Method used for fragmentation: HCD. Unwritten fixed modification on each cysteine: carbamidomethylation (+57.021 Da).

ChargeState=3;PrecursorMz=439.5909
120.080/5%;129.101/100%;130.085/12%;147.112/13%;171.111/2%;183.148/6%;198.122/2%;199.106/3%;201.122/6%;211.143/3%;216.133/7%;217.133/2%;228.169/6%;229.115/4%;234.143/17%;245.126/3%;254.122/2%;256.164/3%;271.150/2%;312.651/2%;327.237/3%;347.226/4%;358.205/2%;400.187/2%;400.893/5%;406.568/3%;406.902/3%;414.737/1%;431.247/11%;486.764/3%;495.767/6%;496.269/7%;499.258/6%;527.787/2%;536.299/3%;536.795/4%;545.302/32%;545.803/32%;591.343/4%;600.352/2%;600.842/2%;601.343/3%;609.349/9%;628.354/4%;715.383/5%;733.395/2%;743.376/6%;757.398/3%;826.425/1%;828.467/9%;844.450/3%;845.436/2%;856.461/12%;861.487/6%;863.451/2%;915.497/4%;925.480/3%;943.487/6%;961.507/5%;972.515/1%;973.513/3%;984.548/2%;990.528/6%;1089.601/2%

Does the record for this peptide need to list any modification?
No modification to report.

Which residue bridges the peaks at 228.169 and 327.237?
It works out to 99.068, which fits valine (V) (residue mass 99.068).

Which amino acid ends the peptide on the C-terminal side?
K, lysine.

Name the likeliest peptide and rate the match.
1. VKVENRPFLSK	confident, 99%

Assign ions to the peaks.
Imm-F	120.080
y(1)-H2O	129.101
y(1)-NH3	130.085
y(1)	147.112
b(2)-NH3	211.143
y(2)-H2O	216.133
y(2)-H2O M+1	217.133
b(2)	228.169
y(2)	234.143
b(3)	327.237
y(3)	347.226
y(10)+++	406.568
y(10)+++ M+1	406.902
y(7)++	431.247
y(8)-H2O++	486.764
y(8)++	495.767
y(8)++ M+1	496.269
internal-VENR	499.258
y(9)-H2O++	536.299
y(9)++	545.302
y(9)++ M+1	545.803
y(5)	591.343
y(10)-NH3++	600.842
y(10)++	609.349
y(7)	861.487
y(8)-H2O	972.515
y(8)	990.528
y(9)	1089.601